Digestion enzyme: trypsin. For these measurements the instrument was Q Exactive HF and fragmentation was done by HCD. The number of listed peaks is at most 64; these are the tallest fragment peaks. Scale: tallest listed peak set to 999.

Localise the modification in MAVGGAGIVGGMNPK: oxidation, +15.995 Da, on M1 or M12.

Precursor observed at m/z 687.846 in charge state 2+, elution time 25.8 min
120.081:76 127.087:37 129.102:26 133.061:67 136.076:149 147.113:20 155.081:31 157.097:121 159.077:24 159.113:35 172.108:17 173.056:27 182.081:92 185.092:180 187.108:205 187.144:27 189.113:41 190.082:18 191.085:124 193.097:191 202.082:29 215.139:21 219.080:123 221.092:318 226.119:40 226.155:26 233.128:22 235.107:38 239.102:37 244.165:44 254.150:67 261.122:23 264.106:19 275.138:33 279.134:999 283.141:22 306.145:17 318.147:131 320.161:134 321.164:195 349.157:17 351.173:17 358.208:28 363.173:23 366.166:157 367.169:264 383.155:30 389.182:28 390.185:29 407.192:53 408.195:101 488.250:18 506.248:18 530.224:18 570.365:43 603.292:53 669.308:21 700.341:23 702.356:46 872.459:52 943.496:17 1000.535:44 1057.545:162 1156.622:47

Modification at M1 explains b2 at 219.080, b3 at 318.147 and y12 at 1057.545; modification at M12 does not. Position of the modification: M1. Written out: M(+15.99)AVGGAGIVGGMNPK.

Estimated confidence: high
Explained peaks:
1057.545	y12
318.147	b3
191.085	a2
219.080	b2
254.150	b3-CH4SO
603.292	y6
872.459	y9
1156.622	y13
702.356	y7
1000.535	y11
244.165	y2
155.081	b2-CH4SO
358.208	y3
129.102	y1-H2O
226.155	y2-H2O
147.113	y1
943.496	y10